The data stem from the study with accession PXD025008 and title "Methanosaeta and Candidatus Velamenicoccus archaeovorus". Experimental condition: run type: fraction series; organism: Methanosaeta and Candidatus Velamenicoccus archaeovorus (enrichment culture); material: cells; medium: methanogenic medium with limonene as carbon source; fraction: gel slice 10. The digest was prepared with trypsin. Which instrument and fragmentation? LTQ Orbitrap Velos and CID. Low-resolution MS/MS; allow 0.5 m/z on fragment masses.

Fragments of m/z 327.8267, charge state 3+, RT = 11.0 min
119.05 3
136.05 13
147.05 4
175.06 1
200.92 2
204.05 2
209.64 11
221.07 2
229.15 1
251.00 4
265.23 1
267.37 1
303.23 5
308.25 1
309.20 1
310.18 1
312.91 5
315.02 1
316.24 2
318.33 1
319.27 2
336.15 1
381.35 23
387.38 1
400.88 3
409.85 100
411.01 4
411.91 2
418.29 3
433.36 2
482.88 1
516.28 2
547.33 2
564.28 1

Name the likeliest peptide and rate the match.
YGDVEDKR
Match probability: 0.99

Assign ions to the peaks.
136.05 immonium Y, 221.07 b2, 303.23 y2, 381.35 y6(2+), 400.88 y7-H2O(2+), 409.85 y7(2+), 418.29 y3

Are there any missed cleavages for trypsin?
1 missed: after K7.

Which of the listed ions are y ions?
y2, y3, y6 and y7.